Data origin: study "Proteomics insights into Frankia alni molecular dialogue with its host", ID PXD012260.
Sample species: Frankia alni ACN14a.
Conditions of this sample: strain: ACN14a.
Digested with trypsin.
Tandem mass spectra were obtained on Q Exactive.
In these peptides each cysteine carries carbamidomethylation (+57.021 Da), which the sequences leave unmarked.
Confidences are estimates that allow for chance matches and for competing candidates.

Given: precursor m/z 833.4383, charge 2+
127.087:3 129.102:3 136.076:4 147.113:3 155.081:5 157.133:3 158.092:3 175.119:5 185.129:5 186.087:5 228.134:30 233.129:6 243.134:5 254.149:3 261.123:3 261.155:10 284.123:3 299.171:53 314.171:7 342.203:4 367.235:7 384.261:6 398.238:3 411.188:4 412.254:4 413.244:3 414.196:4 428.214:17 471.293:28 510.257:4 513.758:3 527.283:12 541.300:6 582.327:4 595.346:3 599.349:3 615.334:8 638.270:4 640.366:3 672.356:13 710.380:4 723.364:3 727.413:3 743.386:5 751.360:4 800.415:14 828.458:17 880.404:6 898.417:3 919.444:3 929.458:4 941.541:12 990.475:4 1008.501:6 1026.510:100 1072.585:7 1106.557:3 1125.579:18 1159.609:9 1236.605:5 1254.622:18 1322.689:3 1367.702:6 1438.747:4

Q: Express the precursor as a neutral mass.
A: Evaluating 2 × (m/z − 1.00728) gives 1664.862 Da.

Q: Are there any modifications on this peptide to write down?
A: No, nothing to report.

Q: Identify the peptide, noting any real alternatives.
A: INAIEVPEGAGPELEK
Posterior probability: 0.99
Other possibilities: none in contention

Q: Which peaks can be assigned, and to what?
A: 127.087: int(GP-28); 129.102: y1-18; 147.113: y1; 155.081: int(GP); 157.133: int(AI-28); 158.092: int(NA-28); 185.129: int(AI); 186.087: int(NA); 228.134: b2; 243.134: int(IE); 284.123: int(PEG); 299.171: b3; 314.171: int(AIE); 342.203: int(IEV); 384.261: a4; 412.254: b4; 428.214: int(NAIE); 513.758: y10^2; 541.300: b5; 615.334: y5; 640.366: b6; 672.356: y6; 800.415: y8; 929.458: y9; 1008.501: y10-18; 1026.510: y10; 1125.579: y11; 1236.605: y12-18; 1254.622: y12; 1367.702: y13; 1438.747: y14
Further peaks fit a co-eluting peptide: STGPYSMITQQPLGGK (2+, m/z 832.92): 261.155: y3; 471.293: y5; 599.349: y6; 727.413: y7; 828.458: y8; 941.541: y9; 1072.585: y10; 1159.609: y11